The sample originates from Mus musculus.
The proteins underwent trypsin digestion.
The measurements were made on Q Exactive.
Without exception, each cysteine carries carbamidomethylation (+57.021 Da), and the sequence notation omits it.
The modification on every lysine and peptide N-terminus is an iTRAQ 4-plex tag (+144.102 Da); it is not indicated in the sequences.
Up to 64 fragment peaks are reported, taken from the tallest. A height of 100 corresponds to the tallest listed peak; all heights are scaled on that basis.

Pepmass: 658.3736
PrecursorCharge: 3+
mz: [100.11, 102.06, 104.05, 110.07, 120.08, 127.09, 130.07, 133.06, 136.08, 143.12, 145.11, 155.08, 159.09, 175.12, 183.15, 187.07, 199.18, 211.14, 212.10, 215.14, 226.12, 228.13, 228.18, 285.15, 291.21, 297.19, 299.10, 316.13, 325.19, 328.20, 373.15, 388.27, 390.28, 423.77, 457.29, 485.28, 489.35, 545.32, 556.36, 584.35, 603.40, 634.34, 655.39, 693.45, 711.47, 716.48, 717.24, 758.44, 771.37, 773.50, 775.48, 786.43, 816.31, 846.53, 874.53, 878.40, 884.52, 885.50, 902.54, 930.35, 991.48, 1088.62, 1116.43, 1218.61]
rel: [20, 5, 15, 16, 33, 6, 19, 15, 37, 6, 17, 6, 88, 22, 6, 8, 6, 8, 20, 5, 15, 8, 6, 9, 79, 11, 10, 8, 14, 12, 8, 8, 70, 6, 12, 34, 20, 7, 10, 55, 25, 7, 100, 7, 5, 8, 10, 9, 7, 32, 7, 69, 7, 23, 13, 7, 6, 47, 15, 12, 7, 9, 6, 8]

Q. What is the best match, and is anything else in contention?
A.
  SGPVVAMVWEGLNVVK, probability 99%

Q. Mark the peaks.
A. y1 291.21 | y2 390.28 | y3 489.35 | y4 603.40 | y5 716.48 | y6 773.50 | y7 902.54 | y8 1088.62 | b4 485.28 | b5 584.35 | b6 655.39 | b7 786.43 | b8 885.50 | a4 457.29 | a5 556.36 | a7 758.44 | internal GP-CO 127.09 | internal GP 155.08 | internal EG 187.07 | internal LN 228.13 | internal GLN 285.15 | internal WE 316.13 | internal WEG 373.15 | imm(E) 102.06 | imm(M) 104.05 | imm(W) 159.09 | intact tag 145.11

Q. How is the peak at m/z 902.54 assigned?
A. Ion: y7. m/z: 902.54. Corresponds to the last 7 residues (EGLNVVK), charge 1+.